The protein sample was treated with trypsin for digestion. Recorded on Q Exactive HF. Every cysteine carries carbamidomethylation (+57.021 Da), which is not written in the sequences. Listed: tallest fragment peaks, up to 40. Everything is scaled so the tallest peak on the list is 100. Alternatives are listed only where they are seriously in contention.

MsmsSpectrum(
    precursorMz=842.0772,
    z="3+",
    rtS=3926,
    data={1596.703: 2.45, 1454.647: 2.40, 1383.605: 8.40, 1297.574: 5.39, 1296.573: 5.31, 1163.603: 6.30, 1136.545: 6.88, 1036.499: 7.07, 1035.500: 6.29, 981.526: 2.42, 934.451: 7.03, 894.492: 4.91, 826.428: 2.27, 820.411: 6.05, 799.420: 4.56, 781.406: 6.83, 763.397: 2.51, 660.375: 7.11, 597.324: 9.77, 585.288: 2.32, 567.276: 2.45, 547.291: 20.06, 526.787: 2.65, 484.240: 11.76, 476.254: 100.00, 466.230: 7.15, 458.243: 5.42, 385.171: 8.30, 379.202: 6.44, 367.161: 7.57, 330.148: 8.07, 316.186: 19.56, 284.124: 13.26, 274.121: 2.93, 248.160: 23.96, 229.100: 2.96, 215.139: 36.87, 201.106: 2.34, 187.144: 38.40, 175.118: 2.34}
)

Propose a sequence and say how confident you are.
1) TLTPADTVISAASCTTNCLAPMTK, 99%

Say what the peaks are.
a2: 187.144
internal-PM-28: 201.106
b2: 215.139
internal-PM: 229.100
y2: 248.160
internal-CL: 274.121
internal-PAD: 284.124
b3: 316.186
internal-PMT: 330.148
y3: 379.202
internal-TPAD: 385.171
y4-18: 458.243
y4: 476.254
internal-PADTV: 484.240
y5: 547.291
internal-PADTVI: 597.324
y6: 660.375
b8-18: 781.406
b8: 799.420
y7: 820.411
b9-18: 894.492
y8: 934.451
b10-18: 981.526
y9: 1035.500
y9 M+1: 1036.499
y10: 1136.545
y11: 1296.573
y11 M+1: 1297.574
y12: 1383.605
y13: 1454.647

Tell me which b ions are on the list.
b2, b3 and b8.

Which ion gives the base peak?
The signal at m/z 476.254 is annotated y4: the last 4 residues (PMTK), charge 1+.